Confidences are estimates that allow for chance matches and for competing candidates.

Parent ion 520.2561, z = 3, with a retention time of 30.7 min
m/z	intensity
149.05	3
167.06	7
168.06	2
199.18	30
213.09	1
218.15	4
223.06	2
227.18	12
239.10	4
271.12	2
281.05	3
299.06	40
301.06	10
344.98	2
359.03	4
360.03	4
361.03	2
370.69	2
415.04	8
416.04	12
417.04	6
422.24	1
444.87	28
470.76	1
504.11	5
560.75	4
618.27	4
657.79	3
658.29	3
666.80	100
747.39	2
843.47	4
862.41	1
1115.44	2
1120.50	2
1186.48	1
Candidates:
* LIPDEEEEKEEAK - 90%
Mods: none; Elemental formula: C66H107N15O28; Calculated monoisotopic mass: 1557.7410 Da; Share of listed intensity explained: 59%; Cleavages seen: 5 of 12; Precursor neutral mass: 1557.746 Da; Order not fixed by the main ion series: E7-E11, A12-K13
Fragment ions: 199.18 (a2); 213.09 (PD internal); 218.15 (y2); 227.18 (b2); 444.87 (y11+++); 560.75 (y9++); 618.27 (y10++); 657.79 (y11-H2O++); 666.80 (y11++); 862.41 (y7); 1120.50 (y9)

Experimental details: organism=Homo sapiens. Fragmentation: HCD.